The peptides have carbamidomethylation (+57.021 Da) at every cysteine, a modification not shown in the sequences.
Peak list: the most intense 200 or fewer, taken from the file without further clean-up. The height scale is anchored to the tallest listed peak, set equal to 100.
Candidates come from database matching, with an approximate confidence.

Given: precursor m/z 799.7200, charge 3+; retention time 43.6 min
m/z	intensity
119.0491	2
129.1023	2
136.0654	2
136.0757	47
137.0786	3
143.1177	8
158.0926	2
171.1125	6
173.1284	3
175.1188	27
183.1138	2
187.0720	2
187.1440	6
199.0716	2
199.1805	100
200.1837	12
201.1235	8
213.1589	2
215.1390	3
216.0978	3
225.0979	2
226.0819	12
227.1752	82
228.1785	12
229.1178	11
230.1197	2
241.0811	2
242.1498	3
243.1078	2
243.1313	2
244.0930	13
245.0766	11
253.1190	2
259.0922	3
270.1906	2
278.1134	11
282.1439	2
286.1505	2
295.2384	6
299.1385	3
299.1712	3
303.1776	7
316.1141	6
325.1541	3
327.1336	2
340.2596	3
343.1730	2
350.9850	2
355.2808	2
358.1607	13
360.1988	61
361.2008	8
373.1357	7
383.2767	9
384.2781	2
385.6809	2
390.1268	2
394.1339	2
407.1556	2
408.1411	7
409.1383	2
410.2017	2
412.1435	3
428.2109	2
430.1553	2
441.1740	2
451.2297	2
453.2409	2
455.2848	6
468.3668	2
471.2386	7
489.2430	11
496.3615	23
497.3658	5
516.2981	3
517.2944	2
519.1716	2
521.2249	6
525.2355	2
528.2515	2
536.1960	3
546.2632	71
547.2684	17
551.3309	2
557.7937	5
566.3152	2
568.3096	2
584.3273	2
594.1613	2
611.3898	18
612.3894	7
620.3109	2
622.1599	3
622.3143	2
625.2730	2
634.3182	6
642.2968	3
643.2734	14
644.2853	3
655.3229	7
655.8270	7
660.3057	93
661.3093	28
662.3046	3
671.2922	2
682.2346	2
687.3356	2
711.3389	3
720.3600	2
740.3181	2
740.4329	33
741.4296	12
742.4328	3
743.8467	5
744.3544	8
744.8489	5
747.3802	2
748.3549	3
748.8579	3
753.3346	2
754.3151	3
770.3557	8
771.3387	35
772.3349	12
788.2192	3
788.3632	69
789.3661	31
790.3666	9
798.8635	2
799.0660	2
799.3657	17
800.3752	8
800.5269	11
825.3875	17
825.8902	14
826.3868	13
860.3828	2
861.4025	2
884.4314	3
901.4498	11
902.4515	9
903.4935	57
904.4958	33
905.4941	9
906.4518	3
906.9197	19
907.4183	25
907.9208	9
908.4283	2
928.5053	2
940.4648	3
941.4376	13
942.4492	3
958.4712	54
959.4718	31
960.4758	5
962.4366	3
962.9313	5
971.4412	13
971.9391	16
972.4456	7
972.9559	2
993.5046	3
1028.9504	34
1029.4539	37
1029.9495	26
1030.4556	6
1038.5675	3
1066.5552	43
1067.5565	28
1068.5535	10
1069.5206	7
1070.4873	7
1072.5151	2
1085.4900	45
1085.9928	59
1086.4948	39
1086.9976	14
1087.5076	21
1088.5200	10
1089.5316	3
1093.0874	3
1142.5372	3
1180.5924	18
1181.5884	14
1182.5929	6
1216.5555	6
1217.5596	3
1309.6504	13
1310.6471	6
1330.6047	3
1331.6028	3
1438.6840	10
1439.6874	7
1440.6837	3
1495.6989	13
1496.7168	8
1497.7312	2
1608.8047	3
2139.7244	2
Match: RLLIDEYYNEEGLQNGEGQR as its M+1 isotope, fairly confident
Modified residues: none
Molecular formula: C102H158N30O37
Neutral mass: 2396.138 Da (M+1 peak)
Order not fixed by the main ion series: R1-L2
Fragment assignments: 175.12 [y1], 303.18 [y2], 360.20 [y3], 489.24 [y4], 546.26 [y5], 660.31 [y6], 788.36 [y7], 901.45 [y8], 451.23 [y8++], 958.47 [y9], 1216.56 [y11], 1330.60 [y12], 270.19 [b2], 383.28 [b3], 496.36 [b4], 611.39 [b5], 740.43 [b6], 903.49 [b7], 1066.56 [b8], 1180.59 [b9], 1309.65 [b10], 655.32 [b10++], 1438.68 [b11], 1495.70 [b12], 748.35 [b12++], 1608.80 [b13], 158.09 [y1-NH3], 286.15 [y2-NH3], 343.17 [y3-NH3], 528.25 [y5-H2O], 642.30 [y6-H2O], 643.27 [y6-NH3], 770.36 [y7-H2O], 771.34 [y7-NH3], 385.68 [y7-H2O++], 884.43 [y8-NH3], 940.46 [y9-H2O], 941.44 [y9-NH3], 1070.49 [y10-NH3], 711.34 [b11-NH3++], 355.28 [a3], 468.37 [a4], 1038.57 [a8], 143.12 [int. GL-CO], 171.11 [int. GL], 187.07 [int. EG], 199.18 [int. LL-CO], 201.12 [int. ID-CO], 216.10 [int. NE-CO], 226.08 [int. NE-H2O], 227.18 [int. LL], 229.12 [int. ID], 241.08 [int. EE-H2O], 242.15 [int. LQ], 243.11 [int. QN], 244.09 [int. NE], 245.08 [int. DE], 259.09 [int. EE], 278.11 [int. YN], 299.14 [int. YY-CO], 299.17 [int. GLQ], 316.11 [int. EEG], 327.13 [int. YY], 340.26 [int. LLI], 358.16 [int. IDE], 373.14 [int. NEE], 390.13 [int. DEY-H2O], 407.16 [int. YNE], 408.14 [int. DEY], 428.21 [int. EGLQ], 430.16 [int. NEEG], 441.17 [int. YYN], 455.28 [int. LLID], 521.22 [int. IDEY], 536.20 [int. YNEE], 136.08 [imm. Y], 137.08 [imm. Y isotope], 200.18 [int. LL-CO isotope], 228.18 [int. LL isotope], 230.12 [int. ID isotope], 361.20 [y3 isotope], 384.28 [b3 isotope], 497.37 [b4 isotope], 547.27 [y5 isotope], 612.39 [b5 isotope], 655.83 [b10++ isotope], 661.31 [y6 isotope], 741.43 [b6 isotope], 742.43 [b6 2nd isotope], 748.86 [b12++ isotope], 789.37 [y7 isotope], 790.37 [y7 2nd isotope], 902.45 [y8 isotope], 904.50 [b7 isotope], 905.49 [b7 2nd isotope], 942.45 [y9-NH3 isotope], 959.47 [y9 isotope], 960.48 [y9 2nd isotope], 1067.56 [b8 isotope], 1068.55 [b8 2nd isotope], 1181.59 [b9 isotope], 1182.59 [b9 2nd isotope], 1217.56 [y11 isotope], 1310.65 [b10 isotope], 1331.60 [y12 isotope], 1439.69 [b11 isotope], 1440.68 [b11 2nd isotope]

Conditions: Taxonomy: Homo sapiens. Fragmentation was carried out by HCD.